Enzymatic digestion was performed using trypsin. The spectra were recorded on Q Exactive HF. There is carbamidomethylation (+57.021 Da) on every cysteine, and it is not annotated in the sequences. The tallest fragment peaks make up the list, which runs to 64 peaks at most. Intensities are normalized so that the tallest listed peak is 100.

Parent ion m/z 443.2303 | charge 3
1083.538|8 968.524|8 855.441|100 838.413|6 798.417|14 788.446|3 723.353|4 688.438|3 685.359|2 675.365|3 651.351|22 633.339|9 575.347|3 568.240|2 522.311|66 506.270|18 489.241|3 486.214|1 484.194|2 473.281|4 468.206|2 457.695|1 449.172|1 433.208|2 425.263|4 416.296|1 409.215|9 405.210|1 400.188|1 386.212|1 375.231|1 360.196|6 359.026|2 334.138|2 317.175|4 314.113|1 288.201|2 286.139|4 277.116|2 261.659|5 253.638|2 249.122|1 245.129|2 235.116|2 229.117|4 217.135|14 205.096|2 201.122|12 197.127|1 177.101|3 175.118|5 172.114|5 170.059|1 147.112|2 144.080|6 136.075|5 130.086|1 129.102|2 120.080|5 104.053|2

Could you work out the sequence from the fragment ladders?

The precursor ion at m/z 443.2303 carries charge 3+, so its neutral mass is 1326.669 Da.

In the y series, reading runs from the C-terminus and begins at water plus a proton (19.018):
y1 175.118: +156.100 = R
y2 288.201: +113.083 = L/I
y3 425.263: +137.062 = H
y4 522.311: +97.048 = P
y5 651.351: +129.040 = E
y6 798.417: +147.066 = F
y7 855.441: +57.024 = G
y8 968.524: +113.083 = L/I
y9 1083.538: +115.014 = D
From the last y ion to the whole peptide (MH+): 244.14 = a gap, perhaps F + P, or L/I + M

Result: [244.14]DLGFEPHLR, incomplete where a mass is shown. Leu and Ile weigh the same, so both are written L.

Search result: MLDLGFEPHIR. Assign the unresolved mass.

244.14 Da is ML, whose residues add up to 244.125.
The whole peptide comes to 1326.675 Da, against 1326.669 measured.

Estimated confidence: confident
Fragment ions: 175.118 (y1), 288.201 (y2), 425.263 (y3), 522.311 (y4), 261.659 (y4++), 651.351 (y5), 798.417 (y6), 855.441 (y7), 968.524 (y8), 1083.538 (y9), 245.129 (b2), 633.339 (y5-H2O), 317.175 (y5-H2O++), 838.413 (y7-NH3), 217.135 (a2), 177.101 (int. GF-CO), 201.122 (int. LD-CO), 205.096 (int. GF), 229.117 (int. LD), 235.116 (int. PH), 249.122 (int. FE-CO), 277.116 (int. FE), 286.139 (int. DLG), 334.138 (int. GFE), 433.208 (int. DLGF), 104.053 (immonium M), 120.080 (immonium F)